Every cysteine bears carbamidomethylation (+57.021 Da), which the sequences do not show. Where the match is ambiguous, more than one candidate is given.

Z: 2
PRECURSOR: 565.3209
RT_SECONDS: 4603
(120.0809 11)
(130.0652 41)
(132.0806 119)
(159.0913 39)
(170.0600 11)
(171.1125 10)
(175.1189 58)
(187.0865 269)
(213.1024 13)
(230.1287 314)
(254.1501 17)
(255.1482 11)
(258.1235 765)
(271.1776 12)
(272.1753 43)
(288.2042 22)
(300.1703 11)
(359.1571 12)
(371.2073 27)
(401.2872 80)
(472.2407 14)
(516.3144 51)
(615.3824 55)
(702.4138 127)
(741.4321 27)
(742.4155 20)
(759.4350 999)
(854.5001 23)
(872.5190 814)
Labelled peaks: 175.1189 -> y1 +R; 288.2042 -> y2 +L; 401.2872 -> y3 +I; 516.3144 -> y4 +D; 615.3824 -> y5 +V; 702.4138 -> y6 +S; 759.4350 -> y7 +G; 872.5190 -> y8 +I; 258.1235 -> b2 +AW; 371.2073 -> b3 +I; 271.1776 -> y2-NH3; 741.4321 -> y7-H2O; 742.4155 -> y7-NH3; 230.1287 -> a2; 171.1125 -> int. IG; 272.1753 -> int. WI-CO; 300.1703 -> int. WI; 359.1571 -> int. GSVD; 159.0913 -> Imm-W
Match: AWIGSVDILR [very strong]
Formula: C52H84N14O14; Intensity explained: 87%; Backbone bonds with an ion: 8 of 9; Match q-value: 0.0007; Protein: Protein-glutamine gamma-glutamyltransferase 2 (Tgm2, Q9WVJ6); Taxon: Rattus norvegicus; Observed mass: 1128.627 Da; Termini: one end was not made by the enzyme

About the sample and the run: The analysed material came from Rattus norvegicus. Conditions of this sample: material: decellularized polycaprolactone fiber reinforced biotube. Protease used: trypsin. The mass spectrometer used was Orbitrap Fusion, with HCD as the fragmentation method.